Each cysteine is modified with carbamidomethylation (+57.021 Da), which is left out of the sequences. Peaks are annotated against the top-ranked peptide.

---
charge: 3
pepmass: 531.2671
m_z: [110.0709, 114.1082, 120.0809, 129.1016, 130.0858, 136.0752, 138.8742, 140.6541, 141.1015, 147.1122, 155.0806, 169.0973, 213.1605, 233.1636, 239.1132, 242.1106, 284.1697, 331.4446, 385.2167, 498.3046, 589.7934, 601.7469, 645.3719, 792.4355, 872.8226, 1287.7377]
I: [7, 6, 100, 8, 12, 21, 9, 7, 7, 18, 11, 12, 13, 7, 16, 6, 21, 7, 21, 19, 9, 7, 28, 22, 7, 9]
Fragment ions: {"y1": 147.11, "y2": 284.17, "y3": 385.22, "y4": 498.30, "y5": 645.37, "y6": 792.44, "y10²⁺": 589.79, "b3": 242.11, "y1-H2O": 129.10, "y1-NH3": 130.09, "int(PA-CO)": 141.10, "int(GP)": 155.08, "int(PA)": 169.10, "int(TH)": 239.11, "H immonium": 110.07, "F immonium": 120.08}
Top candidate: SGPATNGSQFFITHK - almost certain, 99%
Mods: none
Formula: C71H106N20O22
Precursor error: +0.3 ppm
Share of listed intensity explained: 77%
Precursor neutral mass: 1590.779 Da
Specificity: one end was not made by the enzyme
Order not fixed by the main ion series: S1-P3, A4-T5, N6-Q9

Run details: Sample species: Flavobacterium johnsoniae. The study asks which PorP/SprF-like shuttle proteins recognize Type B C-terminal domains (CTDs) of type IX secretion substrates in Flavobacterium johnsoniae. Strains producing sfGFP fused to various CTDs, or periplasmic sfGFP as a control, were cross-linked and anti-GFP pull-downs were analysed by label-free quantitative proteomics, with three biological replicates each injected three times. Digestion: trypsin. MS/MS acquired on Q Exactive Plus. Peaks come from MaxQuant's processed lists, in which most multiply charged fragments are given as 1+.